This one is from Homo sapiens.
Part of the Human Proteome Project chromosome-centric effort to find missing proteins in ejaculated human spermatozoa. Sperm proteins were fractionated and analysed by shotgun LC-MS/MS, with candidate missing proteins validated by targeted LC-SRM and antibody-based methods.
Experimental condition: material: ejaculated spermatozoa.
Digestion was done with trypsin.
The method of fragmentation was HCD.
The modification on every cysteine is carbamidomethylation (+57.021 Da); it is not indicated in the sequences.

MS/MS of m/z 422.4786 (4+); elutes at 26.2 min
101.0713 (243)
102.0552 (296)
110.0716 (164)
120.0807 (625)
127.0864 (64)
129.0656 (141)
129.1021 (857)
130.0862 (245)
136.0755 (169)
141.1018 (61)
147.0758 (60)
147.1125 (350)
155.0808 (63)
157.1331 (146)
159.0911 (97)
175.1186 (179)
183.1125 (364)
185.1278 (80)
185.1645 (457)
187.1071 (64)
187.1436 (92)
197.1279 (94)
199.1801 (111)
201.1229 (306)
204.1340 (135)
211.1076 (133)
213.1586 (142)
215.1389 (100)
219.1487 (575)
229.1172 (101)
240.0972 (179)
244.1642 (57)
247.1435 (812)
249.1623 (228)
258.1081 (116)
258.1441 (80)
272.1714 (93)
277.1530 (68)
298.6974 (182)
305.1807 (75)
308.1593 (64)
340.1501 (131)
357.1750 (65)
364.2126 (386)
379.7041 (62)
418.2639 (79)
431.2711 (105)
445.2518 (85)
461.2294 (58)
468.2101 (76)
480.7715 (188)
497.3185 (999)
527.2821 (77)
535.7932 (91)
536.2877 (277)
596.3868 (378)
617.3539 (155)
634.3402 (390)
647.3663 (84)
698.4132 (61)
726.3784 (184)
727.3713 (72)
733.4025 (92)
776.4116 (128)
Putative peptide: EVEQIQALEDKKEK (0.90)
Theoretical neutral mass: 1685.8836 Da
Mass error: +1.0 ppm
Explained intensity: 30%
Backbone bonds with an ion: 6 of 13
Organism: Homo sapiens
Order taken from the database: E1-V2, E3-Q6, D10-E13
What each peak is:
- immonium Q, 101.0713
- a(1), 102.0552
- y(1)-H2O, 129.1021
- y(1)-NH3, 130.0862
- y(1), 147.1125
- a(2), 201.1229
- b(2)-H2O, 211.1076
- b(2), 229.1172
- y(2)-H2O, 258.1441
- b(3)-H2O, 340.1501
- int. VEQ, 357.1750
- y(6)-H2O²⁺, 379.7041
- y(7)²⁺, 445.2518
- b(4)-H2O, 468.2101
- y(8)²⁺, 480.7715
- y(9)-H2O²⁺, 535.7932
- y(9)-NH3²⁺, 536.2877
- y(5), 647.3663
- y(6), 776.4116